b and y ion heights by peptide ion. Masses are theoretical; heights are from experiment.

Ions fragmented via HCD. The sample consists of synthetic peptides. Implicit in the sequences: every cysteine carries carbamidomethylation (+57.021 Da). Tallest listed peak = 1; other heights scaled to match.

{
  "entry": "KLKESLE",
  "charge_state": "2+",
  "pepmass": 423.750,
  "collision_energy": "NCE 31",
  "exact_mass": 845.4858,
  "moz": [148.060,242.186,261.145,370.281,499.324,586.356,605.314,699.440,718.398],
  "abundance": [1.00,0.15,0.15,0.03,0.08,0.11,0.34,0.19,0.35],
  "assignment": ["y1","b2","y2","b3","b4","b5","y5","b6","y6"]
}

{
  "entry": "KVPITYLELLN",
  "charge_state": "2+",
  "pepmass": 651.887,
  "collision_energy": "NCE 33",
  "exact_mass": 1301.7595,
  "moz": [133.061,228.171,246.145,351.713,359.229,408.255,438.307,472.776,488.271,529.318,539.355,702.419,815.503,944.545,1057.629,1170.713],
  "abundance": [1.00,0.12,0.38,0.02,0.04,0.06,0.06,0.09,0.01,0.02,0.04,0.12,0.10,0.44,0.35,0.06],
  "assignment": ["y1","b2","y2","b6(2+)","y3","b7(2+)","b4","b8(2+)","y4","b9(2+)","b5","b6","b7","b8","b9","b10"]
}

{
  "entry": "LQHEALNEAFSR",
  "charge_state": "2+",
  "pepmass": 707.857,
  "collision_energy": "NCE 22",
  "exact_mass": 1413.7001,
  "moz": [175.119,242.150,262.151,379.209,409.219,480.257,508.251,579.289,587.286,609.299,651.315,692.373,723.342,806.416,836.426,907.463,935.458,1006.495,1036.506,1153.564,1173.565],
  "abundance": [0.02,0.10,0.03,0.11,0.03,0.04,0.12,0.07,1.00,0.02,0.05,0.06,0.08,0.01,0.07,0.15,0.02,0.02,0.13,0.02,0.15],
  "assignment": ["y1","b2","y2","b3","y3","y4","b4","b5","y10(2+)","y5","y11(2+)","b6","y6","b7","y7","y8","b8","b9","y9","b10","y10"]
}

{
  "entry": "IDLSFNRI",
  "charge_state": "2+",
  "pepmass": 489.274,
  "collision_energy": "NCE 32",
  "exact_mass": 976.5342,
  "moz": [132.102,229.118,288.203,342.202,402.246,549.314,636.346,749.430,846.447,864.457],
  "abundance": [0.04,0.50,0.03,0.04,0.10,0.37,1.00,0.91,0.09,0.85],
  "assignment": ["y1","b2","y2","b3","y3","y4","y5","y6","b7","y7"]
}

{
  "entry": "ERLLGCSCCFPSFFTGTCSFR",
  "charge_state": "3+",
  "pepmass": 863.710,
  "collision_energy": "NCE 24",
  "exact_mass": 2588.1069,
  "moz": [175.119,286.151,322.187,365.189,399.235,408.705,409.219,414.687,488.221,488.721,512.319,561.755,568.736,569.250,569.341,642.270,653.798,670.298,690.797,727.319,729.371,734.312,807.847,816.403,828.367,881.381,887.363,931.905,960.416,975.435,976.434,1010.939,1039.405,1122.504,1136.465,1209.536,1283.533,1306.589,1453.657,1467.618,1613.688,1614.686],
  "abundance": [0.03,0.07,0.04,0.01,0.04,0.02,0.07,0.04,0.06,0.08,0.17,0.04,0.15,0.18,0.04,0.15,0.88,0.12,0.06,0.76,0.13,0.10,0.09,0.09,0.72,0.07,0.01,0.06,0.02,0.67,0.43,0.02,0.02,0.24,0.20,0.23,0.57,1.00,0.06,0.05,0.02,0.06],
  "assignment": ["y1","b2","y2","b6(2+)","b3","b7(2+)","y3","y7(2+)","y8(2+)","b8(2+)","b4","y9(2+)","b9(2+)","y4","b5","b10(2+)","y11(2+)","y5","b11(2+)","y6","b6","b12(2+)","b13(2+)","b7","y7","b14(2+)","y14(2+)","b15(2+)","b16(2+)","y8","b8","b17(2+)","y17(2+)","y9","b9","y10","b10","y11","y12","b12","y13","b13"]
}

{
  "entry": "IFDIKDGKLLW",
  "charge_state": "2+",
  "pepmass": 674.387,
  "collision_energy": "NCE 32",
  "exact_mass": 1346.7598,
  "moz": [205.097,261.160,318.181,376.187,486.797,515.800,572.342,617.845,731.409,732.393,859.504,917.509,972.588,1030.593,1087.615,1143.677],
  "abundance": [0.62,0.42,0.32,1.00,0.17,0.27,0.16,0.49,0.21,0.26,0.67,0.25,0.24,0.66,0.53,0.27],
  "assignment": ["y1","b2","y2","b3","y8(2+)","b9(2+)","b10(2+)","y10(2+)","y6","b6","y7","b8","y8","b9","y9","b10"]
}

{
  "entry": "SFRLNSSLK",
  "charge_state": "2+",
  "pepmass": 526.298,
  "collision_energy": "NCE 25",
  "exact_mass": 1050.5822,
  "moz": [147.113,235.108,260.197,347.229,353.188,391.209,396.704,409.248,434.261,453.246,482.782,504.293,548.304,618.336,661.388,705.368,792.400,817.489,905.484],
  "abundance": [0.87,0.05,0.25,0.06,0.02,0.06,0.08,0.02,0.06,0.04,0.02,0.05,0.04,0.08,0.10,0.08,0.50,0.01,1.00],
  "assignment": ["y1","b2","y2","y3","b6(2+)","b3","b7(2+)","y7(2+)","y4","b8(2+)","y8(2+)","b4","y5","b5","y6","b6","b7","y7","b8"]
}

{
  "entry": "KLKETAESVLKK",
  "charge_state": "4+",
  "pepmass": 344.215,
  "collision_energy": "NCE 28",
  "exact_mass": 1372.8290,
  "moz": [147.113,194.650,242.186,275.208,287.700,352.221,370.281,378.224,387.740,388.292,400.729,415.919,438.263,444.245,487.360,493.779,502.785,566.832,574.392,703.435,774.472],
  "abundance": [0.68,0.24,0.68,0.71,0.12,0.09,0.09,0.24,0.21,1.00,0.09,0.21,0.09,0.09,0.26,0.24,0.21,0.12,0.53,0.29,0.18],
  "assignment": ["y1","y3(2+)","b2","y2","y5(2+)","y6(2+)","b3","y10(3+)","y7(2+)","y3","b7(2+)","y11(3+)","y8(2+)","b8(2+)","y4","b9(2+)","y9(2+)","y10(2+)","y5","y6","y7"]
}

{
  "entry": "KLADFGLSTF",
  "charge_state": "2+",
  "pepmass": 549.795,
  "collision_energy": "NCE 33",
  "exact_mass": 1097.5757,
  "moz": [166.086,242.186,267.134,313.223,316.674,354.166,416.732,428.250,467.256,575.319,632.340,745.424,832.456,933.504],
  "abundance": [1.00,0.04,0.56,0.08,0.02,0.04,0.02,0.14,0.01,0.08,0.31,0.29,0.14,0.08],
  "assignment": ["y1","b2","y2","b3","b6(2+)","y3","b8(2+)","b4","b9(2+)","b5","b6","b7","b8","b9"]
}